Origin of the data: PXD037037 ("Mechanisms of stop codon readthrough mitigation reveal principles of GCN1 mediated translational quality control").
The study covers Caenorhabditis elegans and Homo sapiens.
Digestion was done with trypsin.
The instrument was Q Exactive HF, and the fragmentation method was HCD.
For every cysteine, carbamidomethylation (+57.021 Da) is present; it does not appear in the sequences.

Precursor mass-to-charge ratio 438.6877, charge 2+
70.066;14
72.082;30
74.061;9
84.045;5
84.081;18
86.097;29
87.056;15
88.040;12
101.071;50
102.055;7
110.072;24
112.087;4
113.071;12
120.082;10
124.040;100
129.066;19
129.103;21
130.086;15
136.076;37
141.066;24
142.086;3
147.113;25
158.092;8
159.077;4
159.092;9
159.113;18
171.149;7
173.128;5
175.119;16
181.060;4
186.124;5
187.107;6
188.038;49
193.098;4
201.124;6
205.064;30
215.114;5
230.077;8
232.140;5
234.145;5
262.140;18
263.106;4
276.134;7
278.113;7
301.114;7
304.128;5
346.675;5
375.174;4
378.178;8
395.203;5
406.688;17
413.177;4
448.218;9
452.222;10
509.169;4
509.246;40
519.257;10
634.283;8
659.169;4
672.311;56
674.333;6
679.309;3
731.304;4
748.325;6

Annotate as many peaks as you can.
  112.087 imm R-17
  136.076 imm Y
  141.066 b2-64
  158.092 y1-17
  175.119 y1
  205.064 b2
  215.114 y2-17
  232.140 y2
  278.113 YGG internal
  304.128 b3-64
  378.178 y3-17
  395.203 y3
  406.688 prec-64^2
  452.222 y4
  509.246 y5
  672.311 y6

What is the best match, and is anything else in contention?
GM[+15.9949]YGGYGR (confidence 99%)

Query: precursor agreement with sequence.
Referenced to the computed m/z of 438.6871, the error is +1.4 ppm.